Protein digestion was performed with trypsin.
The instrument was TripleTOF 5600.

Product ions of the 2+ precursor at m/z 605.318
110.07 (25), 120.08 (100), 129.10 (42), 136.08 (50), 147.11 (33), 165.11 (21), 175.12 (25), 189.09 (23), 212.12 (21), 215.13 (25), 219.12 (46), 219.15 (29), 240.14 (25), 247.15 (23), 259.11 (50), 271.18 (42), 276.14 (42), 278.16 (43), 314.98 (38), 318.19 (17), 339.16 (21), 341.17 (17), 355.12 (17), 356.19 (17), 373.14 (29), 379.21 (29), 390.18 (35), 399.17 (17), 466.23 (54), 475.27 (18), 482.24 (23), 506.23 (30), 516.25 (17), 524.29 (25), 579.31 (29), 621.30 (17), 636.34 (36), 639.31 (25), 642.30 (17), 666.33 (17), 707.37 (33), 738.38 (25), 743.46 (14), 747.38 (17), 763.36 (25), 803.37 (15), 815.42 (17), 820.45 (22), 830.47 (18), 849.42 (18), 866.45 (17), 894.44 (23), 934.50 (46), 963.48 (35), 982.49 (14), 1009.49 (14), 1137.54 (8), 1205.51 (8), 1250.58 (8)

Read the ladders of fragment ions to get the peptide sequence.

The precursor m/z of 605.318 at charge 2+ translates to a neutral mass of 1208.621 Da.

y ladder, read from the C-terminal end, beginning with water plus a proton (19.018):
y1 147.11: +128.09 = K
y2 278.16: +131.05 = M
y4 466.23: +188.07 = possibly G + M, or S + T (order not shown)
y5 579.31: +113.08 = L/I
y6 636.34: +57.03 = G
y7 707.37: +71.03 = A
y8 820.45: +113.08 = L/I
y9 934.50: +114.05 = N
Beyond the last y ion, up to the whole peptide (MH+): 275.13 = possibly F + Q, or K + M(+15.99) (order not shown)

b series (read from the N-terminus; start 1.007, a proton):
b2 276.14: +275.13 = possibly F + Q, or K + M(+15.99) (order not shown)
b3 390.18: +114.04 = N

These singly charged ions give only part of the sequence: [275.13]NLAGL[188.07]MK. L is written for L/I.

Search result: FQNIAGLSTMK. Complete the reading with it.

- FQ: calculated 275.127, observed 275.13
- ST: calculated 188.080, observed 188.07
Peptide mass: 1208.622 Da (calculated).

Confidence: high
Marked peaks: 120.08 immonium F, 129.10 y1-H2O, 147.11 y1, 259.11 b2-NH3, 276.14 b2, 278.16 y2, 356.19 internal QNI, 373.14 b3-NH3, 390.18 b3, 466.23 y4, 579.31 y5, 636.34 y6, 707.37 y7, 820.45 y8, 934.50 y9